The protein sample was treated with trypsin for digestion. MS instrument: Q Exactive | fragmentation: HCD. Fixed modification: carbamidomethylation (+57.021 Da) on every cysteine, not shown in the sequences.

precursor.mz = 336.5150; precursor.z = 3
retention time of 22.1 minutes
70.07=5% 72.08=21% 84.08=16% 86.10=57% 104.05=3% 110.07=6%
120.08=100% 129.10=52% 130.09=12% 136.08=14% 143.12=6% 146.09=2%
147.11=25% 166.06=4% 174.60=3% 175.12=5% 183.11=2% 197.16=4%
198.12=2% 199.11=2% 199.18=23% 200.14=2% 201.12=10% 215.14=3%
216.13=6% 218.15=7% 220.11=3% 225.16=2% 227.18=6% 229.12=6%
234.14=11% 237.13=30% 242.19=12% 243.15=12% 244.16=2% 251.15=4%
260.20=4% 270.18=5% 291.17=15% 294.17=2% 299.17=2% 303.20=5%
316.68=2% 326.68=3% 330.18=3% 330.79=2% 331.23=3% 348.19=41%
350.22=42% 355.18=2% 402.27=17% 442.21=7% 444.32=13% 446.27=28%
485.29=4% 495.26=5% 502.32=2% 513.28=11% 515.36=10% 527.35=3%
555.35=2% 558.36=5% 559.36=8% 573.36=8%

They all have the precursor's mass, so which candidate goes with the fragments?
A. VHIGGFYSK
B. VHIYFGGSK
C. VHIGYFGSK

Answer: B (VHIYFGGSK).

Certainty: near certain
Peak annotations:
120.08: imm(F)
86.10: imm(L/I)
129.10: y1-H2O
350.22: b3
348.19: y4
237.13: b2
147.11: y1
72.08: imm(V)
84.08: imm(K-NH3)
291.17: y3
136.08: imm(Y)
130.09: y1-NH3
234.14: y2
513.28: b4
110.07: imm(H)
216.13: y2-H2O
495.26: y5
251.15: internal HI
485.29: a4
330.18: y4-H2O
174.60: y4++
146.09: y3++